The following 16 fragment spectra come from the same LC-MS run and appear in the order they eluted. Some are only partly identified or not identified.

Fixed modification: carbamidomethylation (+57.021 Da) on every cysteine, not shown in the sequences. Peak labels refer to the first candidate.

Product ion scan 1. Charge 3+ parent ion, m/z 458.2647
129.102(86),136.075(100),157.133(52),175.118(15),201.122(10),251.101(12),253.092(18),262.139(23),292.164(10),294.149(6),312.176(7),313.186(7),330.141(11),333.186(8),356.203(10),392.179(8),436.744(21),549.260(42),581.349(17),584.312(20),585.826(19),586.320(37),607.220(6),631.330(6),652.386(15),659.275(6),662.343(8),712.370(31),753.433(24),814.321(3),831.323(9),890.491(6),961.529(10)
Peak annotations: 175.118: y1 | 312.176: y2 | 581.349: y5 | 652.386: y6 | 753.433: y7 | 890.491: y8 | 961.529: y9 | 313.186: b3 | 436.744: y8-H2O++ | 585.826: y11-H2O++ | 586.320: y11-NH3++ | 157.133: a2
Call: ALQVAHTAGLVHR
Estimated probability: 99%
Alternatives: -

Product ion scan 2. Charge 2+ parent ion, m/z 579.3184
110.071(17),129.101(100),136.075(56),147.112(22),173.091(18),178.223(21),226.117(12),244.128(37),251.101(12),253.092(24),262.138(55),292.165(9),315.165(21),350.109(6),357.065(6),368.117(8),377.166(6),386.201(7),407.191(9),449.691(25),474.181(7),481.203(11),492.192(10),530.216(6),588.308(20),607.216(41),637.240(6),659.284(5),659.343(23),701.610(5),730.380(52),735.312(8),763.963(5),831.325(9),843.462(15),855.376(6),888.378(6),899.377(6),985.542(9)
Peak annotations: 588.308: y5 | 659.343: y6 | 730.380: y7 | 843.462: y8 | 985.542: y10 | 173.091: b2 | 244.128: b3 | 315.165: b4 | 386.201: y3-NH3 | 226.117: b3-H2O
Call: TAAAIAAGQLDR
Estimated probability: 99%
Alternatives: -

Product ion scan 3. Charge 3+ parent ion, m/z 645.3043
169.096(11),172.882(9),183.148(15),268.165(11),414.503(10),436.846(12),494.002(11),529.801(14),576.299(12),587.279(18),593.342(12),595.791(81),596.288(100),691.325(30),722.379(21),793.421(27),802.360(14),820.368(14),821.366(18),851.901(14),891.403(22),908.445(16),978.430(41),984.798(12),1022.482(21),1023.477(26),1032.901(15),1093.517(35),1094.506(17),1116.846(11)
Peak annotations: 576.299: y6 | 691.325: y7 | 820.368: y8 | 891.403: y9 | 978.430: y10 | 851.901: y17++ | 802.360: y8-H2O
Call: GSSPIEGTQVSAEDSAVDGK
Estimated probability: 90%
Alternatives: -

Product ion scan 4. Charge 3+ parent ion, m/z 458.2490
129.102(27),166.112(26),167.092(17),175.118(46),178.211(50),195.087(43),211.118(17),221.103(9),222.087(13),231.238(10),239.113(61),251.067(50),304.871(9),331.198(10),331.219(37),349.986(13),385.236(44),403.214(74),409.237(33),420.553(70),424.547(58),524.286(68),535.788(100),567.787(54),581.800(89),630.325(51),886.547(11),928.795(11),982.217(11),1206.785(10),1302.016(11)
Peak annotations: 175.118: y1 | 331.219: y2 | 166.112: y2++ | 524.286: y9++ | 581.800: y10++ | 630.325: y11++ | 420.553: y11+++
Call: LPDGFAVQVDRR
Estimated probability: 90%
Alternatives: -

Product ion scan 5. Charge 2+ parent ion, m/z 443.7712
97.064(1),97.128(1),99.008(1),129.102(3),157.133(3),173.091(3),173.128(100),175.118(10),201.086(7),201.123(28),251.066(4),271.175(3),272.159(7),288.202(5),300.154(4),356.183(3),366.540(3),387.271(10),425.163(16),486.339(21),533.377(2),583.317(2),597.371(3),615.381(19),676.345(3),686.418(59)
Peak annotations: 175.118: y1 | 288.202: y2 | 387.271: y3 | 486.339: y4 | 615.381: y5 | 686.418: y6 | 201.123: b2 | 272.159: b3 | 271.175: y2-NH3 | 597.371: y5-H2O | 173.128: a2 | 173.091: AE-CO internal | 201.086: AE internal | 300.154: AEV internal
Call: SLAEVVLR
Estimated probability: 99%
Alternatives: -

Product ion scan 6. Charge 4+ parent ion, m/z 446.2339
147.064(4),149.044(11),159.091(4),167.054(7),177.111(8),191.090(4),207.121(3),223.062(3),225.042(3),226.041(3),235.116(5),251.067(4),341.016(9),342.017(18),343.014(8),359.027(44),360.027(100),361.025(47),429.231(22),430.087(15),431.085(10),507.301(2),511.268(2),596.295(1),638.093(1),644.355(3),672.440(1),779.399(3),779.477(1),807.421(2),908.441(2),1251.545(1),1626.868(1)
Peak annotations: 507.301: y4 | 644.355: y5 | 807.421: y6 | 159.091: immonium W
Call: IVWGGYDAIYHFGRK
Estimated probability: 60%
Alternatives: -

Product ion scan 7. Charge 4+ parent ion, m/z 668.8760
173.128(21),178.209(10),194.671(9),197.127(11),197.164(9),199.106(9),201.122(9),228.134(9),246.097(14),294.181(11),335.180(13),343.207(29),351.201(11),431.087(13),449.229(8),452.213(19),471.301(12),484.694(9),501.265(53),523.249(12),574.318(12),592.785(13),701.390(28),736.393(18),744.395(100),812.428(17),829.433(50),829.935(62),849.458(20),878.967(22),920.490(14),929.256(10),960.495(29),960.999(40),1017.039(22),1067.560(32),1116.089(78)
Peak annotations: 343.207: y3 | 471.301: y4 | 701.390: y6 | 351.201: y6++ | 736.393: y13++ | 829.433: y14++ | 878.967: y15++ | 960.495: y16++ | 1017.039: y17++ | 1067.560: y18++ | 1116.089: y19++ | 744.395: y19+++ | 173.128: TV-CO internal | 197.127: VP internal | 199.106: PT internal | 201.122: TV internal | 574.318: PTLYV internal | 829.935: y14++ M+1 | 960.999: y16++ M+1
Call: KITVPTLYVWSDRDIAITEKPAR
Estimated probability: 90%
Alternatives: -

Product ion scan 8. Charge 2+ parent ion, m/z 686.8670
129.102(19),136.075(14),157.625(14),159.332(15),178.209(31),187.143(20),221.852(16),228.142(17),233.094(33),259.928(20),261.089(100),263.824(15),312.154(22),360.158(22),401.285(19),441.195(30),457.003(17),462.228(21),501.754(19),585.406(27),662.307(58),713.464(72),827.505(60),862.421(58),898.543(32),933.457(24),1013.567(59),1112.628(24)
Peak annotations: 401.285: y3 | 585.406: y5 | 713.464: y7 | 827.505: y8 | 898.543: y9 | 1013.567: y10 | 1112.628: y11 | 261.089: b2 | 360.158: b3 | 233.094: a2
Call: MEVDANGAAILLR
Estimated probability: 99%
Alternatives: -

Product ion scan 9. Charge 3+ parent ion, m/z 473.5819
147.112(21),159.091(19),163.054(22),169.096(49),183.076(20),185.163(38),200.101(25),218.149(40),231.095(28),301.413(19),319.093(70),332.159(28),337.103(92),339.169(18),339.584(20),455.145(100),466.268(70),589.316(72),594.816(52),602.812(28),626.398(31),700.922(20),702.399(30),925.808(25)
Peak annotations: 147.112: y1 | 218.149: y2 | 589.316: y5 | 702.399: y6 | 200.101: b2 | 183.076: b2-NH3 | 332.159: PAY internal | 159.091: immonium W
Call: AQPAYWLLEEAK
Estimated probability: 90%
Alternatives: -

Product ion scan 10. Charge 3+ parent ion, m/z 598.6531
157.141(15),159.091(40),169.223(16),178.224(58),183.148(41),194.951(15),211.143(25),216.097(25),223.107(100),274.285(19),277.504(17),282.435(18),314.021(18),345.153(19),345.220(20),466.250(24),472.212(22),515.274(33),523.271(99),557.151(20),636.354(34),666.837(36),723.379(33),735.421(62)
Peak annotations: 466.250: y4 | 523.271: y5 | 636.354: y6 | 735.421: y7 | 216.097: b2 | 345.153: WAS internal | 159.091: immonium W
Call: NTTLWASWVVIGPGHR
Estimated probability: 90%
Alternatives: -

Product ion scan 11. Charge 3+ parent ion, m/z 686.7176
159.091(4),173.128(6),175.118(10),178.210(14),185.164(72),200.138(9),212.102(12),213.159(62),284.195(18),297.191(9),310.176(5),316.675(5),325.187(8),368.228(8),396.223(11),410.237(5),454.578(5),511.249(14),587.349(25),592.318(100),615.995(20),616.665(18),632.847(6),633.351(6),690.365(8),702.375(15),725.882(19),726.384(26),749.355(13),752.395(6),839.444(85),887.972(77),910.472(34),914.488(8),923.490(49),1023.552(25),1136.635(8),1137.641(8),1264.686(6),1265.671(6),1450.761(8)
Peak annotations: 175.118: y1 | 587.349: y5 | 702.375: y6 | 910.472: y8 | 1023.552: y9 | 1136.635: y10 | 1264.686: y11 | 632.847: y11++ | 690.365: y12++ | 1450.761: y13 | 725.882: y13++ | 887.972: y17++ | 592.318: y17+++ | 923.490: y18++ | 615.995: y18+++ | 213.159: b2 | 284.195: b3 | 914.488: y18-H2O++ | 185.164: a2 | 212.102: PGG internal | 325.187: PGGL internal | 396.223: PGGLA internal | 511.249: PGGLAD internal | 633.351: y11++ M+1 | 726.384: y13++ M+1 | 1137.641: y10 M+1
Call: VIAPGGLADQLLAHDGLIER
Estimated probability: 99%
Alternatives: -

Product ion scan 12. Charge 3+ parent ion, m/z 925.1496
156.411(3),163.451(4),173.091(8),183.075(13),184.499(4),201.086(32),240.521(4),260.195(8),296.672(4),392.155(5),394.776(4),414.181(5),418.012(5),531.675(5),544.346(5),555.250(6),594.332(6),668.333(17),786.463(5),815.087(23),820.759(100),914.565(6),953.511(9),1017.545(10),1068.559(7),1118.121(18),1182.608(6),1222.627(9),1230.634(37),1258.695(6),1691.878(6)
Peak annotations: 260.195: y2 | 544.346: y5 | 786.463: y7 | 914.565: y8 | 594.332: y11++ | 1258.695: y12 | 1691.878: y16 | 953.511: y18++ | 1017.545: y19++ | 1230.634: y24++ | 820.759: y24+++ | 201.086: b2 | 183.075: b2-H2O | 173.091: a2 | 555.250: PGGNTQ internal
Call: EAIPGGNTQITGQFTADSAKELANVLK
Estimated probability: 90%
Alternatives: -

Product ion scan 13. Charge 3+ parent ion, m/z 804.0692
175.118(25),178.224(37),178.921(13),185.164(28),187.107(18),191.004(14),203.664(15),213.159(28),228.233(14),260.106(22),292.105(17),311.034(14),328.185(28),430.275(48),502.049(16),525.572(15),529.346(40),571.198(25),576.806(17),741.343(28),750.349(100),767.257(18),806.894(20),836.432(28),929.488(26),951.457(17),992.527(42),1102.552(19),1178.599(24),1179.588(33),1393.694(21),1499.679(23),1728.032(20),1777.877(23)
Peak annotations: 175.118: y1 | 430.275: y4 | 529.346: y5 | 929.488: y9 | 1499.679: y15 | 750.349: y15++ | 806.894: y16++ | 741.343: y15-H2O++ | 571.198: PEGDGD internal
Call: VVLASCPALPEGDGDDDGLVAALR
Estimated probability: 90%
Alternatives: -

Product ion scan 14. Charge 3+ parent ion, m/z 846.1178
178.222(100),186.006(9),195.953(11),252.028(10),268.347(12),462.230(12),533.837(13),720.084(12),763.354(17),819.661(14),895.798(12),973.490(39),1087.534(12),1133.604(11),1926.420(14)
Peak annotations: 462.230: y4 | 763.354: y7 | 973.490: y9 | 1087.534: y10
Call: VAKLPTQLIDPSWNPLVSDDATR
Estimated probability: 60%
Alternatives: -

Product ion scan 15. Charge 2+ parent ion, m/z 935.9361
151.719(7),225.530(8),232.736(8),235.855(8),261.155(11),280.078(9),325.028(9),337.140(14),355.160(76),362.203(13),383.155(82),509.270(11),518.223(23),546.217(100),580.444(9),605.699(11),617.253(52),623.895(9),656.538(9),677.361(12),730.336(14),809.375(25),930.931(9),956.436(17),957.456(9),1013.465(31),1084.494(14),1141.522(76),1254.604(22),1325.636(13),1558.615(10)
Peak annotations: 261.155: y3 | 362.203: y4 | 509.270: y5 | 809.375: y8 | 956.436: y9 | 1013.465: y10 | 1084.494: y11 | 1141.522: y12 | 1254.604: y13 | 1325.636: y14 | 383.155: b4 | 546.217: b5 | 617.253: b6 | 730.336: b7 | 355.160: a4 | 518.223: a5
Call: (pyro)-QGDVYAIGAGFGQDFTGGK
Estimated probability: 99%
Alternatives: -

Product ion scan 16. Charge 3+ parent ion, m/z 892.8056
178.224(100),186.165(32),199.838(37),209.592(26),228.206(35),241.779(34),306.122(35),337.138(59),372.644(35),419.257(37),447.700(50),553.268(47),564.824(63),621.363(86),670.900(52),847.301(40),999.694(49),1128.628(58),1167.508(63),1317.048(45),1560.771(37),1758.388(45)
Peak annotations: 553.268: y4 | 447.700: y7++ | 1128.628: b10 | 564.824: b10++ | 621.363: b11++ | 670.900: b12++
Call: GYTLRLPLDVLVVASANPEDYTNR
Estimated probability: 60%
Alternatives: -

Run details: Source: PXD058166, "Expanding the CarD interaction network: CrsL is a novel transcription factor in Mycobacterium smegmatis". Sample species: Mycolicibacterium smegmatis. Sample conditions: material: cells; genotype: CarD-FLAG; treatment: anhydrotetracycline induction; dose: 1 ng/mL anhydrotetracycline; time: stationary phase (24 h); medium: Middlebrook 7H9 with 0.2% glycerol and 0.05% Tween 80; extract: anti-FLAG immunoprecipitation eluate. Digestion was done with trypsin. Measured on Orbitrap Fusion Lumos (HCD).